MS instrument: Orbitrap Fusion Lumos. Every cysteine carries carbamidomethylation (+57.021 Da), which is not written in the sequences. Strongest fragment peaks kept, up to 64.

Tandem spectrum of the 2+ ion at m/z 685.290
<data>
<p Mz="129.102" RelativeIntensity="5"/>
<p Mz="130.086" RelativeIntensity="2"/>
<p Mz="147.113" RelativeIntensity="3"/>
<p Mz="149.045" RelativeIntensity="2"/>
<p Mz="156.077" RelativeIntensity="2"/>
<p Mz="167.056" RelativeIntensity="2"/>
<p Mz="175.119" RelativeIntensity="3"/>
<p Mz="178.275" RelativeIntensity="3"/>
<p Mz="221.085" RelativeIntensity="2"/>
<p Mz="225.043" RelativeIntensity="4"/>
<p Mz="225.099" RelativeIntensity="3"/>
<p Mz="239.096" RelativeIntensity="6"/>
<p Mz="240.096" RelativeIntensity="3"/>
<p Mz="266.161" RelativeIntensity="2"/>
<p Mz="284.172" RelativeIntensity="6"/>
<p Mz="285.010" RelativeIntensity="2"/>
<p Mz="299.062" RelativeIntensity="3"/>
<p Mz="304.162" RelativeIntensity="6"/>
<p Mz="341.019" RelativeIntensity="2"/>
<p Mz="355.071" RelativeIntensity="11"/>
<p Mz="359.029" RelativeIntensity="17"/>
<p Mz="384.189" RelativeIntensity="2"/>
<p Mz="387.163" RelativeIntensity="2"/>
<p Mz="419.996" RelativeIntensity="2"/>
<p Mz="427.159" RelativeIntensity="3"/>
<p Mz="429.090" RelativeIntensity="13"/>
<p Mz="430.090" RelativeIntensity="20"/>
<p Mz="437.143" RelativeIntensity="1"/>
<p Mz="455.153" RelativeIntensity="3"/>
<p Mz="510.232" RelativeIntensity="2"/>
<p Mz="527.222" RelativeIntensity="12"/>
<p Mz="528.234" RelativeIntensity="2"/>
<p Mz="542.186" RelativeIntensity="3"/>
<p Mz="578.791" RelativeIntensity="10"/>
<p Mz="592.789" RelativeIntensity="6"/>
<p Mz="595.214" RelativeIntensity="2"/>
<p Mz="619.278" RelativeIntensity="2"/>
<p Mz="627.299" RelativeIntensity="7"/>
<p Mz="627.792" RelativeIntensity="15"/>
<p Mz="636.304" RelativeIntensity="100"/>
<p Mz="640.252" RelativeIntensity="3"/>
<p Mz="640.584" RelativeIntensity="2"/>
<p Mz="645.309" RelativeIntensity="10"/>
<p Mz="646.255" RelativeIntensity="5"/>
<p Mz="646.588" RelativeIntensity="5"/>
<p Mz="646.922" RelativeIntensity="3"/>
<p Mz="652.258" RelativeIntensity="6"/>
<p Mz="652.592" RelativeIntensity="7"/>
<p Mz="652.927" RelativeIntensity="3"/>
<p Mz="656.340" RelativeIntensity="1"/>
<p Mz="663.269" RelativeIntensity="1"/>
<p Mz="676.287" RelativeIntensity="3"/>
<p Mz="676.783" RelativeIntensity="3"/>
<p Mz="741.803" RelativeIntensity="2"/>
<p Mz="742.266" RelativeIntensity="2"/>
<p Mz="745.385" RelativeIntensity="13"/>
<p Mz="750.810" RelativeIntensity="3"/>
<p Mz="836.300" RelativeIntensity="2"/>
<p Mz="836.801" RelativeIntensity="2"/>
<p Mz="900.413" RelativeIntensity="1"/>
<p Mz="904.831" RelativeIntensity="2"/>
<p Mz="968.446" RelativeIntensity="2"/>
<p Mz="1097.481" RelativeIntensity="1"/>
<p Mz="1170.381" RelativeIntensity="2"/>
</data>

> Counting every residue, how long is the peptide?
The peptide has 11 residues.

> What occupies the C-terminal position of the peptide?
Residue: arginine (R).

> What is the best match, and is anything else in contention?
DRDAS(+79.97)PSKEER, probability 99%

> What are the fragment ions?
ion	m/z
y(1)	175.119
y(2)	304.162
b(3)	387.163
b(5)-H3PO4	527.222
b(5)-H3PO4 isotope	528.234
y(10)-H3PO4++	578.791
precursor-H3PO4++	636.304
precursor-H2O++	676.287
precursor-NH3++	676.783
y(6)	745.385
b(9)-H3PO4	968.446
b(10)-H3PO4	1097.481

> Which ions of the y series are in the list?
y1, y2 and y6.